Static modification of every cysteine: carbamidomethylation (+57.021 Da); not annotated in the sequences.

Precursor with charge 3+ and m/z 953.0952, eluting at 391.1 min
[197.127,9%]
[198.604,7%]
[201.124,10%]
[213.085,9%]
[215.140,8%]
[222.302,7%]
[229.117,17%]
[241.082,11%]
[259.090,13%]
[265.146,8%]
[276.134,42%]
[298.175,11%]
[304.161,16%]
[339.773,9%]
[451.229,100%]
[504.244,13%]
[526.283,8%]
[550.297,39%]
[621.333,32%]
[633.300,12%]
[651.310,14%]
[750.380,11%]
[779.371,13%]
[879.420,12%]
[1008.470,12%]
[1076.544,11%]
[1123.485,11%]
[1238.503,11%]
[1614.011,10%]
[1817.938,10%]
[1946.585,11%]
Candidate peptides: {"EVFQFQPSLVEEADDDEEEAVFER": "firm"}
Modified residues: none | Formula: C125H181N29O48 | Calculated monoisotopic mass: 2856.2614 Da | Precursor error: +0.8 ppm | Bonds covered: 14 of 23 | Order not shown by the fragments: E1-V2, F3-Q4, P7-L9, V10-D14, E23-R24
Ion assignments: 304.161 y2, 451.229 y3, 550.297 y4, 621.333 y5, 750.380 y6, 879.420 y7, 1008.470 y8, 1123.485 y9, 1238.503 y10, 229.117 b2, 504.244 b4, 651.310 b5, 779.371 b6, 1076.544 b9, 633.300 b5-H2O, 201.124 a2, 241.082 int. EE-H2O, 259.090 int. EE, 276.134 int. FQ, 298.175 int. PSL, 526.283 int. PSLVE

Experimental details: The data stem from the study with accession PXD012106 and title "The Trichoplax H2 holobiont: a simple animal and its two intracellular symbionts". Species sampled: Trichoplax sp. H2. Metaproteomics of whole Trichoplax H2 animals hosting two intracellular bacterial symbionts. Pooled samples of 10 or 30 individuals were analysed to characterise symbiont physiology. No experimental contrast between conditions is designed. Conditions of this sample: material: whole animals. Digestion: trypsin. Precursors were fragmented using HCD; instrument: Q Exactive.